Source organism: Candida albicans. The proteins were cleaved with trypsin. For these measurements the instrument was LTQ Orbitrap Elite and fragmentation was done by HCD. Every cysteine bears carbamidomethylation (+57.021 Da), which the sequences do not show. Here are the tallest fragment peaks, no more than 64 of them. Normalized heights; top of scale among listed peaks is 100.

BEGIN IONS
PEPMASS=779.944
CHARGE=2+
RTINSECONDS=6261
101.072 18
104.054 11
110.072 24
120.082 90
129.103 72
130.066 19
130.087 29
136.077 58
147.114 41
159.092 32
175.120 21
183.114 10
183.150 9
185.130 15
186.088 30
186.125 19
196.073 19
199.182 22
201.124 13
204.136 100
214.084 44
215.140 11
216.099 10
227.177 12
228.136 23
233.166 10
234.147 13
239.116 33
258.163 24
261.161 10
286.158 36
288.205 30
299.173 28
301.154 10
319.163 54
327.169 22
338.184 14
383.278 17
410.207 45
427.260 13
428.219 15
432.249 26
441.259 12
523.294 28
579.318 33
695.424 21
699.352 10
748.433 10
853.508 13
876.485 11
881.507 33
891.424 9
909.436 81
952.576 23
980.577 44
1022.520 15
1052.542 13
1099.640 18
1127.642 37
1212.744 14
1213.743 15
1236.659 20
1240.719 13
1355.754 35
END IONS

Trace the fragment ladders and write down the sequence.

The precursor sits at m/z 779.944 with charge 2+, so the neutral mass is 1557.873 Da.

y ladder as read from the C-terminus, with water plus a proton (19.018) as the base:
y1 147.114: +128.096 = K
y2 204.136: +57.022 = G
y3 319.163: +115.027 = D
y4 432.249: +113.086 = L/I
y5 579.318: +147.069 = F
From the last y ion up to MH+: 979.56 = a gap that this step does not resolve

Starting from a proton (1.007), the b series reads from the N-terminus:
b2 227.177: +226.170 = tentatively L/I + L/I
b3 383.278: +156.101 = R
b? 695.424: +312.146 = a gap that this step does not resolve
b? 881.507: +186.083 = W
b? 980.577: +99.070 = V
b? 1127.642: +147.065 = F
b? 1240.719: +113.077 = L/I
b? 1355.754: +115.035 = D
Between the last b ion and the whole peptide (MH+ - H2O): 185.12 = a gap that may be G + K (this step gives no order)

Together the steps give [226.170]R[312.146]WVFLDGK, with each open stretch written as its mass. L = Leu or Ile.

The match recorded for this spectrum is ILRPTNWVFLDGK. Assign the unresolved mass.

Gap 226.170 -> IL (226.168)
Gap 312.146 -> PTN (312.143)
Whole peptide: calculated 1557.867 Da, measured 1557.873.

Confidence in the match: 99%
Labelled peaks: 120.082: imm. F, 129.103: y1-H2O, 130.087: y1-NH3, 147.114: y1, 159.092: imm. W, 186.125: y2-H2O, 199.182: a2, 204.136: y2, 227.177: b2, 301.154: y3-H2O, 319.163: y3, 383.278: b3, 432.249: y4, 441.259: b7 2+, 579.318: y5, 695.424: b6, 853.508: a7, 881.507: b7, 952.576: a8, 980.577: b8, 1127.642: b9, 1240.719: b10, 1355.754: b11